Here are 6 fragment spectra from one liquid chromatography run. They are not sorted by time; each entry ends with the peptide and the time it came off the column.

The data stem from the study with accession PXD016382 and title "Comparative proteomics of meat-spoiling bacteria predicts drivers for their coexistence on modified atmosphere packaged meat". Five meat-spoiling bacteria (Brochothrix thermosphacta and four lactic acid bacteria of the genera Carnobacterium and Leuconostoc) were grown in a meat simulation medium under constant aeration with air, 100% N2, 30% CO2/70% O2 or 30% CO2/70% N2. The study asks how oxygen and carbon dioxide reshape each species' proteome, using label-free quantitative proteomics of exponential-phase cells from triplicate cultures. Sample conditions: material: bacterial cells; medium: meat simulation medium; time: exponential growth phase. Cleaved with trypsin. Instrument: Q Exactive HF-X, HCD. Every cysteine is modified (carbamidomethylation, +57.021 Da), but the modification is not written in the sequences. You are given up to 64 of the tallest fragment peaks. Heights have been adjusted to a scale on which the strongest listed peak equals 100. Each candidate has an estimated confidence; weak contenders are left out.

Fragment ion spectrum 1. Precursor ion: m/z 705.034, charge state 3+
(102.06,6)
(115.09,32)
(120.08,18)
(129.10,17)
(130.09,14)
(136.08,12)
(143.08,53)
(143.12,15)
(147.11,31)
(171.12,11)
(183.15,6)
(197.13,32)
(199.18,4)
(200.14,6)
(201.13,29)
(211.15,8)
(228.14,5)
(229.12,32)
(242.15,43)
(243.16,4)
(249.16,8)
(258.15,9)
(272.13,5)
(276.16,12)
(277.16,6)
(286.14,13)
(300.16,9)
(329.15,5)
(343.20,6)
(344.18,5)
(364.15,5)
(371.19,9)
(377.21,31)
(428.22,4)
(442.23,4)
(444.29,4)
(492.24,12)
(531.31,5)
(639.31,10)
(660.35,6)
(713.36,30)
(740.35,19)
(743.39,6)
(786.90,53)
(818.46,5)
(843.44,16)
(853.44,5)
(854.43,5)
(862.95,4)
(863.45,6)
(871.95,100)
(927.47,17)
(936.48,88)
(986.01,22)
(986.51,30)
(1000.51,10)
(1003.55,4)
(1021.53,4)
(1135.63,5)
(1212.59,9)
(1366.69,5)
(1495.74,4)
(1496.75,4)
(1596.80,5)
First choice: AAVEGLFGRPDFITFDTEK
Conf.: 99%
Peak labels:
871.95	y15^2+
936.48	y16^2+
786.90	y13^2+
143.08	b2
242.15	b3
229.12	int VE
115.09	a2
147.11	y1
377.21	y3
713.36	y12^2+
986.51	y17^2+ iso1
201.13	int VE-28
986.01	y17^2+
740.35	y6
120.08	imm. F
129.10	y1-18
927.47	y16-18^2+
843.44	y14^2+
143.12	int AV-28
130.09	y1-17
286.14	int VEG
492.24	y4
276.16	y2
171.12	int AV
639.31	y5
1000.51	y8
300.16	int AVE
1212.59	y10
258.15	y2-18
371.19	b4
343.20	a4
102.06	imm. E
863.45	y15-17^2+
364.15	int TFD
853.44	y7
862.95	y15-18^2+
1021.53	y18^2+
428.22	b5
RT (min): 57.1

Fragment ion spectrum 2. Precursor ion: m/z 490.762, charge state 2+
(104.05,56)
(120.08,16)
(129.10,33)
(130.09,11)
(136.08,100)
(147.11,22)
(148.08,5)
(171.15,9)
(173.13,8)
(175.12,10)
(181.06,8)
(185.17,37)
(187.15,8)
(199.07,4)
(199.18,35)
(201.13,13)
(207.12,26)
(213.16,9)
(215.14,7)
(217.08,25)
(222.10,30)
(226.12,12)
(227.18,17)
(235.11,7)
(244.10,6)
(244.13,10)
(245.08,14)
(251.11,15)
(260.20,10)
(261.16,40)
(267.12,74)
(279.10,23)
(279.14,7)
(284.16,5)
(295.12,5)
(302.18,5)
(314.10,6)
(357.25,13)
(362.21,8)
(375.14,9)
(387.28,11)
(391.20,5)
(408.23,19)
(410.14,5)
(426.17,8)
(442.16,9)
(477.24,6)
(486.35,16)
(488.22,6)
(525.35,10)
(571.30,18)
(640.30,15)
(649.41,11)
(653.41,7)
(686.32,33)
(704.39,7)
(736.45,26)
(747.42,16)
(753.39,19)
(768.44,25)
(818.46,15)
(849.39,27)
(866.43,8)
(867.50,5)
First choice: DESYVVIR
Conf.: 99%
Peak labels:
136.08	imm. Y
736.45	y6
217.08	a2
486.35	y4
245.08	b2
387.28	y3
649.41	y5
175.12	y1
314.10	b3-18
Another precursor seems to contribute: MYDYFNK, 2+, precursor 490.72. Ions: y1 147.11, y2 261.16, b2 295.12, y3 408.23, b3 410.14, y4 571.30, y5 686.32, y6 849.39
RT (min): 41.3

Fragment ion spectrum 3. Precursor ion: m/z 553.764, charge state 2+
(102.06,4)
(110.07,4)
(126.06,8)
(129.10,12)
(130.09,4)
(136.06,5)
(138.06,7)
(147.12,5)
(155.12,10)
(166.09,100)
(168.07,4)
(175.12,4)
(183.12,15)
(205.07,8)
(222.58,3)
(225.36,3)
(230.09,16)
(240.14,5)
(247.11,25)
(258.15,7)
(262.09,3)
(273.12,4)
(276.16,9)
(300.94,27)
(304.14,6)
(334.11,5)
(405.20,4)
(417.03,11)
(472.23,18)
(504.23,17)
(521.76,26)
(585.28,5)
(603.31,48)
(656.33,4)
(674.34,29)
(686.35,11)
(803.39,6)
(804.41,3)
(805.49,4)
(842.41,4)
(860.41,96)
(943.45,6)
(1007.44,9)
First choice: VM[+15.9949]GEAPTEEK
Conf.: 99%
Peak labels:
860.41	y8
603.31	y5
674.34	y6
521.76	precursor-64^2+
247.11	b2
472.23	y9-64^2+
504.23	y9^2+
183.12	b2-64
129.10	y1-18
1007.44	y9
276.16	y2
205.07	int M[+15.9949]G
258.15	y2-18
803.39	y7
943.45	y9-64
304.14	b3
147.12	y1
334.11	int M[+15.9949]GE
240.14	b3-64
405.20	y3
130.09	y1-17
842.41	y8-18
102.06	imm. E
656.33	y6-18
RT (min): 23.6

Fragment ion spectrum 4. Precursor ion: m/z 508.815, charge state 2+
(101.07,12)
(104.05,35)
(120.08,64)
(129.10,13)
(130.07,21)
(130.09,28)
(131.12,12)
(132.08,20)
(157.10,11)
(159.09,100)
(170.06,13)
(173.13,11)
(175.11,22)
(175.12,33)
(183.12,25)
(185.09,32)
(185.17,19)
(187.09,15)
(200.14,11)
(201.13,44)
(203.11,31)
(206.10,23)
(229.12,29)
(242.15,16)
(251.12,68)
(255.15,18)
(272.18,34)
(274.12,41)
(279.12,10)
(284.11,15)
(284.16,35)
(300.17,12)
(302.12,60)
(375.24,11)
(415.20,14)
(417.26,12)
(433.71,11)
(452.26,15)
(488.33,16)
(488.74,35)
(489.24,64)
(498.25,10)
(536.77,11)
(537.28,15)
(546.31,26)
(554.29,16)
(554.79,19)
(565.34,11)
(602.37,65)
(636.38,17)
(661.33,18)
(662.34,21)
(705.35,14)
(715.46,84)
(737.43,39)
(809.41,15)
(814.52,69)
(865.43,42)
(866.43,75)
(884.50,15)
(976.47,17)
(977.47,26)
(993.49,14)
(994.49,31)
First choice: TTVINLLSR
Conf.: 99%
Peak labels:
715.46	y6
814.52	y7
602.37	y5
284.16	b3-18
185.09	b2-18
203.11	b2
175.11	a2
488.33	y4
375.24	y3
Another precursor seems to contribute: MFTALGFTK, 2+, precursor 508.27. Ions: b2 279.12, y4 452.26, y5 565.34, y6 636.38, y7 737.43, y8 884.50
RT (min): 51.7

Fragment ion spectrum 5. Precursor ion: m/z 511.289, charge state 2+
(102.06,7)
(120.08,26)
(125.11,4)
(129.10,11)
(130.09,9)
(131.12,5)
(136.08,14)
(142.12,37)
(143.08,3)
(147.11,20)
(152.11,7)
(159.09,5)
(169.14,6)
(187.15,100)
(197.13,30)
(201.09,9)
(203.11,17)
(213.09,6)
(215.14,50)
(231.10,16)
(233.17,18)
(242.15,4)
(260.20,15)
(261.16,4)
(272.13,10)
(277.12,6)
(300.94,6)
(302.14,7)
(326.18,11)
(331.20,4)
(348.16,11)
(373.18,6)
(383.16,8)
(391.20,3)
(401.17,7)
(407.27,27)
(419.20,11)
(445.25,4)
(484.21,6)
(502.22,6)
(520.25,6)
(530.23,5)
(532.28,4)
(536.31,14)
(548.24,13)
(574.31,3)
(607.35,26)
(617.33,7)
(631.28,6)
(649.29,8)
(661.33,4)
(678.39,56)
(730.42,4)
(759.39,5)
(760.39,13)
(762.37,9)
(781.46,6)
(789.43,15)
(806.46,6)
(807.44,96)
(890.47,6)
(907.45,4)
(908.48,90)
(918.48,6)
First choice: ITEAAEFIK
Conf.: 99%
Peak labels:
187.15	a2
807.44	y7
908.48	y8
678.39	y6
215.14	b2
197.13	b2-18
407.27	y3
120.08	imm. F
607.35	y5
147.11	y1
233.17	int FI-28
203.11	int TE-28
231.10	int TE
260.20	y2
789.43	y7-18
536.31	y4
419.20	int AAEF
348.16	int AEF
129.10	y1-18
326.18	b3-18
272.13	int EAA
130.09	y1-17
201.09	int EA
401.17	int EAAE
102.06	imm. E
302.14	int TEA
213.09	int TE-18
890.47	y8-18
373.18	int TEAA
277.12	int EF
261.16	int FI
143.08	int AA
RT (min): 42.7

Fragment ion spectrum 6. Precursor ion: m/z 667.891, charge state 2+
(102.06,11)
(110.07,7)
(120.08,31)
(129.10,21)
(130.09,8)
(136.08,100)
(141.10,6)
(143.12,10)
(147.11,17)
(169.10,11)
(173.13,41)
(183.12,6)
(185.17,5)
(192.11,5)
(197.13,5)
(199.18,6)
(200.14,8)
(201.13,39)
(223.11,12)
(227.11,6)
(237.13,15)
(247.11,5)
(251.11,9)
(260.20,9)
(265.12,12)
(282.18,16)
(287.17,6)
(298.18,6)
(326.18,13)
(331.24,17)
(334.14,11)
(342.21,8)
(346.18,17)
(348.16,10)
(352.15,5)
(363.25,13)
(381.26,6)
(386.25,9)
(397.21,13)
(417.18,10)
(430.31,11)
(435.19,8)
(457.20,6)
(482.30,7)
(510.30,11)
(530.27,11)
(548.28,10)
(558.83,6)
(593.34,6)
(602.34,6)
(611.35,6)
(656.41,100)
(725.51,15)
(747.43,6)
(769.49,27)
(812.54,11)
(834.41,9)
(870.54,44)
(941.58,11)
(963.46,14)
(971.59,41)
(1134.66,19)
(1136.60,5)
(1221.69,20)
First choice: ISYTTLPEVALK
Conf.: 99%
Peak labels:
136.08	imm. Y
656.41	y6
870.54	y8
173.13	a2
971.59	y9
201.13	b2
769.49	y7
129.10	y1-18
1221.69	y11
1134.66	y10
346.18	b3-18
147.11	y1
331.24	y3
237.13	int YT-28
397.21	int PEVA
326.18	int PEV
223.11	int SY-28
265.12	int YT
430.31	y4
510.30	int PEVAL
102.06	imm. E
334.14	int SYT-18
548.28	b5-18
251.11	int SY
260.20	y2
130.09	y1-17
183.12	b2-18
227.11	int PE
602.34	y11-18^2+
558.83	y10-18^2+
611.35	y11^2+
352.15	int SYT
247.11	int YT-18
Another precursor seems to contribute: KYSQPTEEVESPLALALK, 3+, precursor 668.37. Ions: y7 725.51, y8 812.54, b7 834.41, y9 941.58, b8 963.46
RT (min): 52.4